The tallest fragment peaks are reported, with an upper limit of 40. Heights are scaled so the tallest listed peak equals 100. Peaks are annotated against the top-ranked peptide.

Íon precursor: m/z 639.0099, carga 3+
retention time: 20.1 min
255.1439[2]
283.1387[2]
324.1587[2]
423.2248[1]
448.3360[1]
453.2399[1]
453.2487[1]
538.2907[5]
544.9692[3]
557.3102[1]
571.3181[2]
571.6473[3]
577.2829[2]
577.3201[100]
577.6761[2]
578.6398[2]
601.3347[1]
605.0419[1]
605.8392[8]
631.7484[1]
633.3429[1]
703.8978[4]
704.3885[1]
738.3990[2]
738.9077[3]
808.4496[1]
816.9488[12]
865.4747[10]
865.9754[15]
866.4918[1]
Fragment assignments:
m/z 255.1439: y2
m/z 283.1387: b3
m/z 423.2248: internal PEPV
m/z 453.2487: y4
m/z 544.9692: y16^3
m/z 557.3102: y11^2
m/z 577.3201: y17^3
m/z 605.8392: y12^2
m/z 633.3429: parent-NH3^3
m/z 703.8978: y14^2
m/z 816.9488: y16^2
m/z 865.4747: y17^2
m/z 865.9754: y17^2 iso1
Best hit: NAPPEPVPPPRAAPAPTHV - 0.90
Elemental formula: C87H135N25O24
Mass error: -1.7 ppm
Explained intensity: 83%
Cleavages seen: 7 of 18
Species: Mus musculus
Measured neutral mass: 1914.008 Da
Order not fixed by the main ion series: N1-A2, P4-E5, P6-V7, P9-A15, P16-T17, H18-V19

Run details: The sample derives from Mus musculus. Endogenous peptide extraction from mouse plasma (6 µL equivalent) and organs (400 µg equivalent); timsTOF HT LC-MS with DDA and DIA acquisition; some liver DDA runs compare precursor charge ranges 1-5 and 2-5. Conditions of this sample: material: hippocampus; extract: endogenous peptide extract. Digestion: none; peptides measured without protease treatment. Spectrometer: timsTOF HT.